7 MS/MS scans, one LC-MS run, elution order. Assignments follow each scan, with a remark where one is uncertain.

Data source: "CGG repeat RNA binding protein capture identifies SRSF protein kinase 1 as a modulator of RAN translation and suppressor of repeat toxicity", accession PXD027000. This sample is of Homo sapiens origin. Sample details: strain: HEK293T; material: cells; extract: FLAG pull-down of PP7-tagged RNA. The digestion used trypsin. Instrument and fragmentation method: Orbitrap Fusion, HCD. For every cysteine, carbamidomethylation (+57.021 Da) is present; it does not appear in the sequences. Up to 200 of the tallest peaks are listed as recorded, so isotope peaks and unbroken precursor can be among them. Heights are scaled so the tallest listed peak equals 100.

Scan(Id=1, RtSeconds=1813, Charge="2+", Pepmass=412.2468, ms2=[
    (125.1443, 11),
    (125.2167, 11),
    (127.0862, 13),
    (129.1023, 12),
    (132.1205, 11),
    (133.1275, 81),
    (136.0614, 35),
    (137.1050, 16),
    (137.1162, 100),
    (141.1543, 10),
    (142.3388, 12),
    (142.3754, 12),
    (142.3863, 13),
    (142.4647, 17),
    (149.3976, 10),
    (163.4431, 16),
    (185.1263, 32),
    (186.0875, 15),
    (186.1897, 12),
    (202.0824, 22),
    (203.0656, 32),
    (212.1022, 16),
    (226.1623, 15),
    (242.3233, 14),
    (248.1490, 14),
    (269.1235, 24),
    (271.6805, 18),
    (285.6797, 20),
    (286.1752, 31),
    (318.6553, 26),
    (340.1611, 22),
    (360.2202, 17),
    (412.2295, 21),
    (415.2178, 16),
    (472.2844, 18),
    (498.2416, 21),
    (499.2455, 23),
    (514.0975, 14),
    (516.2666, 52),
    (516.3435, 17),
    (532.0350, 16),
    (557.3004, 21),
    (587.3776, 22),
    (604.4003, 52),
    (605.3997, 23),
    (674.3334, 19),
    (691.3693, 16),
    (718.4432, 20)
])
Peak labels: 691.3693 is y7; 604.4003 is b6; 718.4432 is b7 +N; 202.0824 is y2-H2O; 203.0656 is y2-NH3; 674.3334 is y7-NH3; 516.3435 is b5-NH3; 587.3776 is b6-NH3; 605.3997 is b6 13C
Best hit: K[Label:2H(4)]K[Label:2H(4)]GPNANS
P(correct): 0.70
Other candidates: something else (0.30)

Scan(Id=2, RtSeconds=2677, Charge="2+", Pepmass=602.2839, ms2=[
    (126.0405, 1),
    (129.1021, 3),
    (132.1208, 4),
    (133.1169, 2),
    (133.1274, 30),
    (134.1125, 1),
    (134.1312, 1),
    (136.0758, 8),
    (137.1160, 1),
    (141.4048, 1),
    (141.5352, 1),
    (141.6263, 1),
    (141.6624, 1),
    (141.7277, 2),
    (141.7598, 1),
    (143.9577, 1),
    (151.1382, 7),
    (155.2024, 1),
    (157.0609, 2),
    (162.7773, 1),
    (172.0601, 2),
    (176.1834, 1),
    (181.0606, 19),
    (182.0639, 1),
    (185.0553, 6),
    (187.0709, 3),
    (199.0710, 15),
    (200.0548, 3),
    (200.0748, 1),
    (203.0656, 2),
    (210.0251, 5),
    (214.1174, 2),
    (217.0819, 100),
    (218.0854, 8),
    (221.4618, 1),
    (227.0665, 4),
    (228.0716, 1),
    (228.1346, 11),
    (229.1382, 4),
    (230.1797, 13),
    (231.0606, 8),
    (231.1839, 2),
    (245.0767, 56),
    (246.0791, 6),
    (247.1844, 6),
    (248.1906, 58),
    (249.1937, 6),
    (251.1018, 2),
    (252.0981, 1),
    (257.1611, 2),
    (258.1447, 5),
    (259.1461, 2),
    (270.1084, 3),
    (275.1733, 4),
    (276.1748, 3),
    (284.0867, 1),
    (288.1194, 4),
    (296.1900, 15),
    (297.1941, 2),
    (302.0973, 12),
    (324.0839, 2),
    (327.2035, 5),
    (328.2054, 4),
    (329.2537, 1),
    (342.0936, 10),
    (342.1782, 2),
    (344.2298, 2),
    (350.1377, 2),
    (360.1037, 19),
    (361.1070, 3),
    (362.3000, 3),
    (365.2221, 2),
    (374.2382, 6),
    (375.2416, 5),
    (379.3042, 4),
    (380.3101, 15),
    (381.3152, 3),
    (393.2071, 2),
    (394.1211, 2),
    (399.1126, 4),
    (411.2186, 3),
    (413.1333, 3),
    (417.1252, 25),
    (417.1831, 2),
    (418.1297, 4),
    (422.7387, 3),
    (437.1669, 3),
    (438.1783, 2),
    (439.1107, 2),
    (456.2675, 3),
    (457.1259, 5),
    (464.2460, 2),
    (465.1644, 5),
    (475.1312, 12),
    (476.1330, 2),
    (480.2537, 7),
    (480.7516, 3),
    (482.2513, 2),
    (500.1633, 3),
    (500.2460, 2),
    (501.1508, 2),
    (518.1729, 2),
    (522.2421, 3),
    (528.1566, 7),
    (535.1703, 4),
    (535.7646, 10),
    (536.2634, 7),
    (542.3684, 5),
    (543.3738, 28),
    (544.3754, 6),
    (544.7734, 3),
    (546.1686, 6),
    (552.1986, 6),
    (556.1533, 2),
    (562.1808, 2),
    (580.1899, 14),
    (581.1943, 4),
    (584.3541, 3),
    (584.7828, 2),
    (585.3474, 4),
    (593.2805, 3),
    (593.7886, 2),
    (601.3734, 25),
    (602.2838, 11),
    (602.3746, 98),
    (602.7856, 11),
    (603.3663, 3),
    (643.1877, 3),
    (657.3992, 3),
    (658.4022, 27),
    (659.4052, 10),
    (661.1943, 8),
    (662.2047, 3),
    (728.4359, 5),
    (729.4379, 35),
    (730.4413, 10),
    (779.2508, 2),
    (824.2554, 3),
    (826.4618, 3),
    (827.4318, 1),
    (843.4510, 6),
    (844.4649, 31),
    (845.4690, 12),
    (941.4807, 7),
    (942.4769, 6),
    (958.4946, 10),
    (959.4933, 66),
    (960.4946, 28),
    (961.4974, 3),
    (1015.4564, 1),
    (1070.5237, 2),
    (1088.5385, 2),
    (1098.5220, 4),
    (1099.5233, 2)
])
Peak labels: 151.1382 is y1 +K[Label:2H(4)]; 248.1906 is y2 +P; 380.3101 is y3 +K[Label:2H(4)]; 543.3738 is y4 +Y; 658.4022 is y5 +D; 729.4379 is y6 +A; 365.2221 is y6^2; 844.4649 is y7 +D; 422.7387 is y7^2; 959.4933 is y8 +D; 480.2537 is y8^2; 1088.5385 is y9 +E; 544.7734 is y9^2; 245.0767 is b2 +DE; 360.1037 is b3 +D; 475.1312 is b4 +D; 546.1686 is b5 +A; 661.1943 is b6 +D; 824.2554 is b7 +Y; 133.1274 is y1-H2O; 134.1125 is y1-NH3; 230.1797 is y2-H2O; 362.3000 is y3-H2O; 826.4618 is y7-H2O; 827.4318 is y7-NH3; 941.4807 is y8-H2O; 1070.5237 is y9-H2O; 535.7646 is y9-H2O^2; 227.0665 is b2-H2O; 342.0936 is b3-H2O; 528.1566 is b5-H2O; 643.1877 is b6-H2O; 217.0819 is a2; 518.1729 is a5; 593.2805 is parent-H2O^2; 602.2838 is parent^2; 187.0709 is internal DA; 203.0656 is internal DD-CO; 231.0606 is internal DD; 296.1900 is internal YK[Label:2H(4)]; 302.0973 is internal DDA; 350.1377 is internal ADY; 411.2186 is internal DYK[Label:2H(4)]; 417.1252 is internal DDAD; 465.1644 is internal DADY; 482.2513 is internal ADYK[Label:2H(4)]; 136.0758 is imm. Y; 134.1312 is y1-H2O 13C; 218.0854 is a2 13C; 228.0716 is b2-H2O 13C; 231.1839 is y2-H2O 13C; 246.0791 is b2 13C; 249.1937 is y2 13C; 297.1941 is internal YK[Label:2H(4)] 13C; 361.1070 is b3 13C; 381.3152 is y3 13C; 418.1297 is internal DDAD 13C; 476.1330 is b4 13C; 480.7516 is y8^2 13C; 536.2634 is y9-H2O^2 13C; 544.3754 is y4 13C; 602.7856 is parent^2 13C; 659.4052 is y5 13C; 730.4413 is y6 13C; 845.4690 is y7 13C; 942.4769 is y8-H2O 13C; 960.4946 is y8 13C; 961.4974 is y8 13C2
Best hit: DEDDADYK[Label:2H(4)]PK[Label:2H(4)]
P(correct): 0.99
Modified residues: a SILAC label on K8 and a SILAC label on K10
Backbone bonds with an ion: 9 of 9

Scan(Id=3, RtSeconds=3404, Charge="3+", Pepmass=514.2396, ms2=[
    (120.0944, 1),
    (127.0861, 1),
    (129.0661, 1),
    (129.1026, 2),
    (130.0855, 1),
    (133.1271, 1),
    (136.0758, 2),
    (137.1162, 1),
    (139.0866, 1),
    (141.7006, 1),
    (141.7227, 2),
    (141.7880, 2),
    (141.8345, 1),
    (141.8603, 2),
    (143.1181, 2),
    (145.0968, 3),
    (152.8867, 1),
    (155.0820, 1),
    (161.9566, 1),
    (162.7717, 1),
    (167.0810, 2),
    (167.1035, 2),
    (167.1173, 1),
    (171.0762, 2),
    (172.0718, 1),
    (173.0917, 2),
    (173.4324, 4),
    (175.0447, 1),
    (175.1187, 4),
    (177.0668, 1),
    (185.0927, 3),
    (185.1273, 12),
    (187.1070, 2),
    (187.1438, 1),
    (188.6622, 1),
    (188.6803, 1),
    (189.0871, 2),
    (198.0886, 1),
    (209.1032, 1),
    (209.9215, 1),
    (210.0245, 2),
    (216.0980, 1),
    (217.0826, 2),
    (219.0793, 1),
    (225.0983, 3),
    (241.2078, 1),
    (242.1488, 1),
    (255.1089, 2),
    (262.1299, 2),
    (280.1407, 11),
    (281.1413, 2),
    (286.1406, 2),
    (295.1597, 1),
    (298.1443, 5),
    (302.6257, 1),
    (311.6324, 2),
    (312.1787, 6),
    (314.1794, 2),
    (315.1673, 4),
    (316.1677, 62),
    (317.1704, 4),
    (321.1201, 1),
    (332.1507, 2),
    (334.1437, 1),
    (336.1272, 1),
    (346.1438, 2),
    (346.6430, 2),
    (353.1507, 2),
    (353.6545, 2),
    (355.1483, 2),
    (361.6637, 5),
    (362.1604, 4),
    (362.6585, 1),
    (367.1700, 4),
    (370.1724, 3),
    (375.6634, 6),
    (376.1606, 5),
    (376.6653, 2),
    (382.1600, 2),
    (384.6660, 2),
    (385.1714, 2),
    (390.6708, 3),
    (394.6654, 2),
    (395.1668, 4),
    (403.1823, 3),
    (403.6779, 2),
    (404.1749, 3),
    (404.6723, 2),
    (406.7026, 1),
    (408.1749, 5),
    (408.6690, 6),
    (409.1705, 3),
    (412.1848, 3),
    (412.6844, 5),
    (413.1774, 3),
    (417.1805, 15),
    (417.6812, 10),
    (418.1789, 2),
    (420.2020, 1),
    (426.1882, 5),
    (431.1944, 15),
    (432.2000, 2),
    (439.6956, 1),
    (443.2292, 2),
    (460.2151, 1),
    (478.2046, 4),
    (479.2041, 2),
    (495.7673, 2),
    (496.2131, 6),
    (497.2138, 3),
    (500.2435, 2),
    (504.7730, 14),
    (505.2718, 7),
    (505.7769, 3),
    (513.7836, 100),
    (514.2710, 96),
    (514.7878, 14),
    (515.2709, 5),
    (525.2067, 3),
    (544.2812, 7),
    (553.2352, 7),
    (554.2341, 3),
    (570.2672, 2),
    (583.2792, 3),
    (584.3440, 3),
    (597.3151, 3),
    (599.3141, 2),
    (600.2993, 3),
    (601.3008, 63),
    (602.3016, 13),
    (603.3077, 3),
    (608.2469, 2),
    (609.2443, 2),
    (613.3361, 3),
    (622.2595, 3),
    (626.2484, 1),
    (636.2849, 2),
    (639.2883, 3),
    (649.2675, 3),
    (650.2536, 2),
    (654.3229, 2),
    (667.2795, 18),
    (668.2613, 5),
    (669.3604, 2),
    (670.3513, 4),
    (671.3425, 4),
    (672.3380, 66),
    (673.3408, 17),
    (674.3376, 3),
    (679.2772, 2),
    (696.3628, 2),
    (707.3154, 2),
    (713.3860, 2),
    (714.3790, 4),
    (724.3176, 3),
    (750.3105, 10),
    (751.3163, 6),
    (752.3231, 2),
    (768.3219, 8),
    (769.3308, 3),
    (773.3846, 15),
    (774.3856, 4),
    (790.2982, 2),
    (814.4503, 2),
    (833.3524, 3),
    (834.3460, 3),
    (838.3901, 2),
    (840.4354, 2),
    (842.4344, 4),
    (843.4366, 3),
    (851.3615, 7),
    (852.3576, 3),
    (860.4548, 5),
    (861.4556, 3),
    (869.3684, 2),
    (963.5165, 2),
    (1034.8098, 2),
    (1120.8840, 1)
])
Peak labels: 185.1273 is y1 +R[Label:13C(6)15N(4)]; 316.1677 is y2 +M; 431.1944 is y3 +D; 216.0980 is y3^2; 544.2812 is y4 +L; 601.3008 is y5 +G; 672.3380 is y6 +A; 773.3846 is y7 +T; 280.1407 is b3 +AAH; 367.1700 is b4 +S; 496.2131 is b5 +E; 553.2352 is b6 +G; 667.2795 is b7 +N; 334.1437 is b7^2; 768.3219 is b8 +T; 384.6660 is b8^2; 869.3684 is b9 +T; 167.1173 is y1-H2O; 654.3229 is y6-H2O; 262.1299 is b3-H2O; 478.2046 is b5-H2O; 649.2675 is b7-H2O; 650.2536 is b7-NH3; 750.3105 is b8-H2O; 375.6634 is b8-H2O^2; 851.3615 is b9-H2O; 426.1882 is b9-H2O^2; 639.2883 is a7; 129.0661 is internal AG; 145.0968 is internal TA-CO; 155.0820 is internal TA-H2O; 172.0718 is internal GN; 173.0917 is internal TA; 189.0871 is internal SE-CO; 209.1032 is internal AH; 217.0826 is internal SE; 225.0983 is internal HS; 242.1488 is internal AGL; 286.1406 is internal GLD; 417.1805 is internal GLDM; 281.1413 is b3 13C; 317.1704 is y2 13C; 385.1714 is b8^2 13C; 432.2000 is y3 13C; 479.2041 is b5-H2O 13C; 497.2138 is b5 13C; 554.2341 is b6 13C; 602.3016 is y5 13C; 603.3077 is y5 13C2; 673.3408 is y6 13C; 751.3163 is b8-H2O 13C; 752.3231 is b8-H2O 13C2; 769.3308 is b8 13C; 774.3856 is y7 13C; 852.3576 is b9-H2O 13C
Best hit: AAHSEGNTTAGLDMR[Label:13C(6)15N(4)]
P(correct): 0.99
Modified residues: a heavy SILAC label on R15
Backbone bonds with an ion: 12 of 14

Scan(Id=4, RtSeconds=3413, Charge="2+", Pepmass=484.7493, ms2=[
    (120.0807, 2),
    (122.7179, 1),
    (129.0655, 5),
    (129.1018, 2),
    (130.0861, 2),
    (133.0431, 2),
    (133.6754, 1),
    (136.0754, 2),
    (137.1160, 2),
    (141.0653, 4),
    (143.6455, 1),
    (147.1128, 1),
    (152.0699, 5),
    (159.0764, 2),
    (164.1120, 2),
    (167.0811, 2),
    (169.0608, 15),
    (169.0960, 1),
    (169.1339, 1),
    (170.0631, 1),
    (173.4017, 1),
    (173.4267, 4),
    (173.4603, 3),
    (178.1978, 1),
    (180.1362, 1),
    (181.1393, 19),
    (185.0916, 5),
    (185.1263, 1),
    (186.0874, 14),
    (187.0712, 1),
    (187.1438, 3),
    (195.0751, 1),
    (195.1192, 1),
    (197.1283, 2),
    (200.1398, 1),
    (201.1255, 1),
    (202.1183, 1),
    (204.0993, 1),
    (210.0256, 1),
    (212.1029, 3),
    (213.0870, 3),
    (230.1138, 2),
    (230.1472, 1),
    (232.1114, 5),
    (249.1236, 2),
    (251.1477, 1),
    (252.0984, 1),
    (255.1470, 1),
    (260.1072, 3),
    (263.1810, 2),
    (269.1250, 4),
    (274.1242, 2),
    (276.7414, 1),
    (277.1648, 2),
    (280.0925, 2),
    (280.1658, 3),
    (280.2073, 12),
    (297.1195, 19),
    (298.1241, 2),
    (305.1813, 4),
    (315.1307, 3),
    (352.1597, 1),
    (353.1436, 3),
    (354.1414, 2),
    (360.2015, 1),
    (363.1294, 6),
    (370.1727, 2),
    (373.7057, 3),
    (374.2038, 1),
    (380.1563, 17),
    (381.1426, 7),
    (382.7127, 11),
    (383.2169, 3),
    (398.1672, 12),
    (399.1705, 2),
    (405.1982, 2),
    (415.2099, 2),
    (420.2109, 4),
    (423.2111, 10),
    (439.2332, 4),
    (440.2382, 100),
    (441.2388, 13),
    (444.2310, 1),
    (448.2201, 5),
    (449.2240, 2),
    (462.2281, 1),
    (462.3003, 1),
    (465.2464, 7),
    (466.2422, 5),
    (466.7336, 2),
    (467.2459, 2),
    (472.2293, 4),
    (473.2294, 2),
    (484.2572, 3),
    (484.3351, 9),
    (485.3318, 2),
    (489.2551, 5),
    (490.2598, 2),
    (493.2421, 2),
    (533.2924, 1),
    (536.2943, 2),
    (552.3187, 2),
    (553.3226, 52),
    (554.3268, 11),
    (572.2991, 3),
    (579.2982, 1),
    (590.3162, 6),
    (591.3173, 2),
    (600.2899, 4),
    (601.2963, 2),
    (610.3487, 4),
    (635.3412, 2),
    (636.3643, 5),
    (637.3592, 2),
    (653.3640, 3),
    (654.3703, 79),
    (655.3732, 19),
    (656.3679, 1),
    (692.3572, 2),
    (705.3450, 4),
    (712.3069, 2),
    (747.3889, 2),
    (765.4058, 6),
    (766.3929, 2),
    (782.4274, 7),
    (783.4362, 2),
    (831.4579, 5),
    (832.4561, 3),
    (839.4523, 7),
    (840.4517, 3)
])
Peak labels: 181.1393 is y1 +R[Label:13C(6)]; 280.2073 is y2 +V; 440.2382 is y3 +C; 553.3226 is y4 +I; 277.1648 is y4^2; 654.3703 is y5 +T; 782.4274 is y6 +Q; 839.4523 is y7 +G; 187.0712 is b2 +EG; 315.1307 is b3 +Q; 164.1120 is y1-NH3; 263.1810 is y2-NH3; 423.2111 is y3-NH3; 536.2943 is y4-NH3; 636.3643 is y5-H2O; 765.4058 is y6-NH3; 382.7127 is y6-H2O^2; 169.0608 is b2-H2O; 297.1195 is b3-H2O; 398.1672 is b4-H2O; 159.0764 is a2; 186.0874 is internal GQ; 202.1183 is internal QT-CO; 212.1029 is internal QT-H2O; 230.1138 is internal QT; 232.1114 is internal CV-CO; 260.1072 is internal CV; 274.1242 is internal IC; 133.0431 is imm. C(cam); 170.0631 is b2-H2O 13C; 298.1241 is b3-H2O 13C; 383.2169 is y6-H2O^2 13C; 399.1705 is b4-H2O 13C; 441.2388 is y3 13C; 554.3268 is y4 13C; 655.3732 is y5 13C; 783.4362 is y6 13C; 840.4517 is y7 13C
Best hit: EGQTICVR[Label:13C(6)]
P(correct): 0.99
Modified residues: a heavy SILAC label on R8
Backbone bonds with an ion: 7 of 7

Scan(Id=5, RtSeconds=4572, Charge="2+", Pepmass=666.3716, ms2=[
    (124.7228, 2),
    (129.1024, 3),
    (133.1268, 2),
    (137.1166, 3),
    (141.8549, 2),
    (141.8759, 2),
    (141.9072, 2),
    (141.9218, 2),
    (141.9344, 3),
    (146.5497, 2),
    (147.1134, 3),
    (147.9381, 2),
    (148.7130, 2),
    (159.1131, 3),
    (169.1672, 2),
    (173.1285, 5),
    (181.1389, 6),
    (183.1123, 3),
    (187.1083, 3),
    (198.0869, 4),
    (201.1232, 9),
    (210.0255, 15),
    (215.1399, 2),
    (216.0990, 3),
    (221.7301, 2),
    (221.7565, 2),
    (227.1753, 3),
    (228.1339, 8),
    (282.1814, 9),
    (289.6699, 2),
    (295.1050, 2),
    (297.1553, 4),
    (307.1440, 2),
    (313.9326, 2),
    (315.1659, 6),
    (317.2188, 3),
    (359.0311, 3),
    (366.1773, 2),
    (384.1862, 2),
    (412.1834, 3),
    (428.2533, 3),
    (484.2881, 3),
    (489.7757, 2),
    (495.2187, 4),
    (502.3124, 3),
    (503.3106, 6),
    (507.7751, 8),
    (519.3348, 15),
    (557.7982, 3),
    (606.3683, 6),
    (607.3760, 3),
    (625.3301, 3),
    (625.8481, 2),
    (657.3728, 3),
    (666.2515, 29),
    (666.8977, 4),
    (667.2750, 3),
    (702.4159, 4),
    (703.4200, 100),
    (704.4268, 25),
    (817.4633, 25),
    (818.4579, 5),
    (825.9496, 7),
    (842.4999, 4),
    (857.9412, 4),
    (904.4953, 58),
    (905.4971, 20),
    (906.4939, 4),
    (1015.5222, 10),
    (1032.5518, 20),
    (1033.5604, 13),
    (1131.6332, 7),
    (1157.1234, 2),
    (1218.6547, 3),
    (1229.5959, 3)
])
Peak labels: 181.1389 is y1 +R[Label:13C(6)]; 519.3348 is y4 +PQL; 606.3683 is y5 +S; 703.4200 is y6 +P; 817.4633 is y7 +N; 904.4953 is y8 +S; 1032.5518 is y9 +Q; 1131.6332 is y10 +V; 1218.6547 is y11 +S; 201.1232 is b2 +LS; 428.2533 is b4 +VQ; 502.3124 is y4-NH3; 1015.5222 is y9-NH3; 507.7751 is y9-H2O^2; 557.7982 is y10-NH3^2; 183.1123 is b2-H2O; 282.1814 is b3-H2O; 173.1285 is a2; 657.3728 is parent-H2O^2; 159.1131 is internal SV-CO; 187.1083 is internal SV; 198.0869 is internal QS-H2O; 216.0990 is internal QS; 228.1339 is internal VQ; 297.1553 is internal SVQ-H2O; 315.1659 is internal SVQ; 607.3760 is y5 13C; 704.4268 is y6 13C; 905.4971 is y8 13C; 906.4939 is y8 13C2; 1033.5604 is y9 13C
Best hit: LSVQSNPSPQLR[Label:13C(6)]
P(correct): 0.99
Modified residues: a heavy SILAC label on R12
Backbone bonds with an ion: 9 of 11

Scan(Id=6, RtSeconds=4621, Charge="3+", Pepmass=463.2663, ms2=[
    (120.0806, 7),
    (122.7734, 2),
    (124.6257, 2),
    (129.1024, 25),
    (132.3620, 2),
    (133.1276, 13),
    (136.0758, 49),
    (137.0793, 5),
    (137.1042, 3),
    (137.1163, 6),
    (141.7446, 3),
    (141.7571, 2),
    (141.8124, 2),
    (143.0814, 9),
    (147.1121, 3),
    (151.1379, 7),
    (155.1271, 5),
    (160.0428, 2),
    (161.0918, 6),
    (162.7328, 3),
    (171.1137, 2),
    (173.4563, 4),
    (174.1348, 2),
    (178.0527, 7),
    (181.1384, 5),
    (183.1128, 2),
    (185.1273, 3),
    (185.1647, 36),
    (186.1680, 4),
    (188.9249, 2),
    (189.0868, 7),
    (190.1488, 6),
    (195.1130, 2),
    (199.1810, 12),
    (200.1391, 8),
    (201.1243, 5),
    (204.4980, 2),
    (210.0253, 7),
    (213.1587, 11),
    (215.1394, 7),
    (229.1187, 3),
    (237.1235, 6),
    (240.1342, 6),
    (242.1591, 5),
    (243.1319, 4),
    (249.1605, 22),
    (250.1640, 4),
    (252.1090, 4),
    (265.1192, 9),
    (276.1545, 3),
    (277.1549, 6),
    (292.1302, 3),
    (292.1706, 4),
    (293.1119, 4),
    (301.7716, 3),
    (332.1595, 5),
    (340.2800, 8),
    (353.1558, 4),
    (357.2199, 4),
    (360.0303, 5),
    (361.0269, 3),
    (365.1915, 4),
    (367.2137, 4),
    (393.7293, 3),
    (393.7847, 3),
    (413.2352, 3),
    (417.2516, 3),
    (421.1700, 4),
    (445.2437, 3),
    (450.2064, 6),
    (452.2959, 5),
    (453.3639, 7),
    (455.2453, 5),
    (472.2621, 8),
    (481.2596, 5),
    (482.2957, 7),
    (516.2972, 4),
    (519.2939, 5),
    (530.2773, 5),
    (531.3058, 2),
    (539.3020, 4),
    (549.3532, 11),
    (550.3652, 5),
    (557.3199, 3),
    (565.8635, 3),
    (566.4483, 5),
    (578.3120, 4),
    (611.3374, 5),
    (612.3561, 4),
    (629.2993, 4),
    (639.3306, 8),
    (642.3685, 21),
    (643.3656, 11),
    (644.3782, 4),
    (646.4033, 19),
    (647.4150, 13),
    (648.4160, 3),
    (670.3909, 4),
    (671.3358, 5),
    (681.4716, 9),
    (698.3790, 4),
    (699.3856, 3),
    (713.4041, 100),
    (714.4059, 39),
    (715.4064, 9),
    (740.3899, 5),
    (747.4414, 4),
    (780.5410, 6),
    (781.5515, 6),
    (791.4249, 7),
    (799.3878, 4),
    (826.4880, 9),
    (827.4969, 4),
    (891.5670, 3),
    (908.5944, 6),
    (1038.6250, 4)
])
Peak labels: 155.1271 is y1 +K[Label:13C(6)15N(2)]; 242.1591 is y2 +S; 452.2959 is y4 +PL; 549.3532 is y5 +P; 646.4033 is y6 +P; 277.1549 is b2 +LY; 137.1163 is y1-H2O; 249.1605 is a2; 136.0758 is imm. Y; 137.0793 is imm. Y 13C; 250.1640 is a2 13C
Best hit: LYINHTPPPLSK[Label:13C(6)15N(2)]
P(correct): 0.80
Other candidates: something else (0.20)

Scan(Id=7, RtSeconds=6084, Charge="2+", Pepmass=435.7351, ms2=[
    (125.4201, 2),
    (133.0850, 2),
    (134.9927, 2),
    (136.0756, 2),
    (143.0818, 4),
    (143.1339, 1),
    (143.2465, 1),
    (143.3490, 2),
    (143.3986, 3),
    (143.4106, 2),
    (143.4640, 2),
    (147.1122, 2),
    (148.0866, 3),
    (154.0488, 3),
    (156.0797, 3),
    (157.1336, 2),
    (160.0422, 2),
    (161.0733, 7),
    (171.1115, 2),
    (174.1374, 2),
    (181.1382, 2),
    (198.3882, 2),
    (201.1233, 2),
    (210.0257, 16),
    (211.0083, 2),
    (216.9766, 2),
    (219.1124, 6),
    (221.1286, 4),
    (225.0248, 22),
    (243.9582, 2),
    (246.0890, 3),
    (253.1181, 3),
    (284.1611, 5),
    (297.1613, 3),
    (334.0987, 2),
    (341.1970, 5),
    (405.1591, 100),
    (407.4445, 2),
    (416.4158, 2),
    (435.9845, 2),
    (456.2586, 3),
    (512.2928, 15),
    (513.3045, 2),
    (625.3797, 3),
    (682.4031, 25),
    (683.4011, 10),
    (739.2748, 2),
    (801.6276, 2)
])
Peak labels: 181.1382 is y1 +R[Label:13C(6)]; 512.2928 is y4 +SLM; 625.3797 is y5 +L; 682.4031 is y6 +G; 246.0890 is b3 +GMG; 161.0733 is a2; 683.4011 is y6 13C
Best hit: GMGLSLMR[Label:13C(6)]
P(correct): 0.98
Modified residues: a heavy SILAC label on R8
Backbone bonds with an ion: 4 of 7